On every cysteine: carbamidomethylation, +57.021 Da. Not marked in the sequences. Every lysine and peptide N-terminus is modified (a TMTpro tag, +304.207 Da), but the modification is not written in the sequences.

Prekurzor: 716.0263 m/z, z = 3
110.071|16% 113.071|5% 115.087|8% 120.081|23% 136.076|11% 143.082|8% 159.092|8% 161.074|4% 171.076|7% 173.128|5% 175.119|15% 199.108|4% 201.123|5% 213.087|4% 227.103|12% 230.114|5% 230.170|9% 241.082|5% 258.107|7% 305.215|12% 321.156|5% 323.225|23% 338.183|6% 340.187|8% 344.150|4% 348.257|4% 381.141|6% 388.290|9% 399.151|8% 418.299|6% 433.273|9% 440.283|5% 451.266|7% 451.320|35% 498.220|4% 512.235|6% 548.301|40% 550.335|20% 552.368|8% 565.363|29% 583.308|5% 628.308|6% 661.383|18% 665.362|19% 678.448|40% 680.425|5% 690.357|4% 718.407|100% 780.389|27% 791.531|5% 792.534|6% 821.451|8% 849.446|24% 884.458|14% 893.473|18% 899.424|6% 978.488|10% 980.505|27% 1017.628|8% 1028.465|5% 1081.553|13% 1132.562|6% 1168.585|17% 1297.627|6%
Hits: {"QDLGMESTSLDDVLYR": "99%"}
Molecular formula: C85[13C]7H149N21[15N]2O33S; Calculated mass: 2145.0584 Da; Bond coverage: 15 of 15; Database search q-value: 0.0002; From protein: Leucine rich repeat containing 75A (Lrrc75a, A0ABK0MAP6); Organism: Rattus norvegicus; Residues whose order the peaks leave open: none
Labelled peaks:
* 718.407 = b4
* 548.301 = b2
* 780.389 = y6
* 980.505 = y8
* 849.446 = b5
* 550.335 = y4
* 665.362 = y5
* 661.383 = b3
* 893.473 = y7
* 1168.585 = y10
* 175.119 = y1
* 1081.553 = y9
* 305.215 = intact tag
* 136.076 = imm(Y)
* 978.488 = b6
* 433.273 = b1
* 821.451 = a5
* 451.266 = y3
* 338.183 = y2
* 1297.627 = y11
* 201.123 = internal SL
* 321.156 = y2-NH3
* 173.128 = internal SL-CO

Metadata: The sample was sourced from Rattus norvegicus. Recorded for this sample: material: hippocampus; time: young adult (8 weeks old at start); tmt mix: ethanol gavage and water gavage rats; fraction: 16. The sample was digested using trypsin. The peptides were measured on Q Exactive HF.